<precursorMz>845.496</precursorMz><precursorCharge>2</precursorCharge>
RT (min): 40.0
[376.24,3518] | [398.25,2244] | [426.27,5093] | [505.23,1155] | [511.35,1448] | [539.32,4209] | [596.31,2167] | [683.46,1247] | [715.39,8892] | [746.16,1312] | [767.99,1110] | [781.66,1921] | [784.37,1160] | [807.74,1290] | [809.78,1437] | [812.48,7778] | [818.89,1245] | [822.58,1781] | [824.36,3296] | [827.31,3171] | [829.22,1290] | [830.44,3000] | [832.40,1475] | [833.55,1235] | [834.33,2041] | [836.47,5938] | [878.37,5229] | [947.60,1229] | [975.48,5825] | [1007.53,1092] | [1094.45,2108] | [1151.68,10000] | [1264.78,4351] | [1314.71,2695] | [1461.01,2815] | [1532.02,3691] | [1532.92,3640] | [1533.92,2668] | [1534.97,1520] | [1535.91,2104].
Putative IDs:
#1 [TMT6plex]-PVIGSEYPLEK[TMT6plex] | 0.99
Molecular formula: C73[13C]8H130N14[15N]2O22
Matched intensity: 63%
Bond coverage: 8 of 10
Protein: Quinone oxidoreductase (Cryz, P47199)
Residues: 299-309
Taxon: Mus musculus
Order taken from the database: P1-V2, P8-L9
Annotated peaks: y1 376.24 | a2 398.25 | b2 426.27 | y2 505.23 | a3 511.35 | b3 539.32 | b4 596.31 | b5 683.46 | y4 715.39 | b6 812.48 | parent-H2O++ 836.47 | y5 878.37 | b7 975.48 | y6 1007.53 | y7 1094.45 | y8 1151.68 | y9 1264.78 | b10 1314.71

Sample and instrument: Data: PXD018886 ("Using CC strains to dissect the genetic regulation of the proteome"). The sample originates from Mus musculus. The sample: material: liver; strain: Collaborative Cross inbred strains (mixed); mixed: 10 Collaborative Cross mice of both sexes plus pooled reference channel. The enzyme used for digestion was trypsin. Note that the data were acquired on Orbitrap Fusion Lumos with CID fragmentation. Expect fragment mass errors of up to 0.5 m/z.